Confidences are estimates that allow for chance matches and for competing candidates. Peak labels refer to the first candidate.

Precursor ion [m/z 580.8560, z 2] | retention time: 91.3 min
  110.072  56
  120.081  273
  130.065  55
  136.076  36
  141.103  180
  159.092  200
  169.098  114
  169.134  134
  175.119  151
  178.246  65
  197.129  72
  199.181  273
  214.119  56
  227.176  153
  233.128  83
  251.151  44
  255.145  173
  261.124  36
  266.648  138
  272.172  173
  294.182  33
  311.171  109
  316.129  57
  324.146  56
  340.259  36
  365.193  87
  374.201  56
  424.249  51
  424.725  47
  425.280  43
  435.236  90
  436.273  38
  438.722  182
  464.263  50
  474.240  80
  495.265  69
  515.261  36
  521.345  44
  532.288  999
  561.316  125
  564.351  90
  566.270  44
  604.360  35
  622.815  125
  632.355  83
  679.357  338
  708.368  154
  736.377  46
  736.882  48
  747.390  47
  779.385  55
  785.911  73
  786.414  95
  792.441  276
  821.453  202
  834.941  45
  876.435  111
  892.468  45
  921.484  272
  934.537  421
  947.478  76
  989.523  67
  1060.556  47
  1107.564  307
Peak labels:
136.076 → Y immonium
175.119 → y1
199.181 → a2
227.176 → b2
340.259 → b3
561.316 → y4-18
708.368 → y5
821.453 → y6
934.537 → y7
Proposed peptides:
  LILLEQLYR, firm, 99%
Molecular formula: C55H93N13O14 | Theoretical neutral mass: 1159.6965 Da | Precursor mass error: +0.8 ppm | Matched intensity: 20%
Likely interfering peptide: APVNLHWELFPYPR [z=3] - b2 169.098, y2 272.172, y3 435.236, y4 532.288, b6 632.355, y5 679.357, y6 792.441, y7 921.484, b8 947.478, b9 1060.556, y8 1107.564

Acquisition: The biological source of the sample is Moorella thermoacetica ATCC 39073. The sample: strain: ATCC 39073. The protein sample was treated with trypsin for digestion. The spectra come from Orbitrap Fusion Lumos, and fragmentation was by HCD.